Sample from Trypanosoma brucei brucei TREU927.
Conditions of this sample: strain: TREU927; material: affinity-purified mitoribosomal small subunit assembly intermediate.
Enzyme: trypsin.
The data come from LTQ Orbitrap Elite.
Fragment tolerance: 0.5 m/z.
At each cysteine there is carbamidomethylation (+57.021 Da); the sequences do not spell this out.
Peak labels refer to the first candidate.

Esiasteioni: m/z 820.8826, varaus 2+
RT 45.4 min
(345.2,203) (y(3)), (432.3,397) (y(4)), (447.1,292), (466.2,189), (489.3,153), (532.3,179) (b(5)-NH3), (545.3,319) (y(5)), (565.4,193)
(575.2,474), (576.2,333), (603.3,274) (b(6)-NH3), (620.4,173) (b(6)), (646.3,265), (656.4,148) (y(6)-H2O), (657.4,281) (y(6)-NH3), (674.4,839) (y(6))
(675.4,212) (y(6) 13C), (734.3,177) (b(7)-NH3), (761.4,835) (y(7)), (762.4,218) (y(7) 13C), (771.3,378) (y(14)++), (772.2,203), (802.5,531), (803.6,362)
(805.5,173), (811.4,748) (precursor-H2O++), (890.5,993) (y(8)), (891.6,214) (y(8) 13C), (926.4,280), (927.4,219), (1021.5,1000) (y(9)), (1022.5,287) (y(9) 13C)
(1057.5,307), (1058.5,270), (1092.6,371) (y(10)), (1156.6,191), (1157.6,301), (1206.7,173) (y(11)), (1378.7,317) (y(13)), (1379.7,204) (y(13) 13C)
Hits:
1. VYGDNAMESELSGLR (0.99)
Molecular formula: C68H109N19O26S; Share of listed intensity explained: 65%; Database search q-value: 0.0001; Organism: Trypanosoma brucei; Precursor neutral mass: 1639.751 Da; Order not shown by the fragments: G3-D4, G13-R15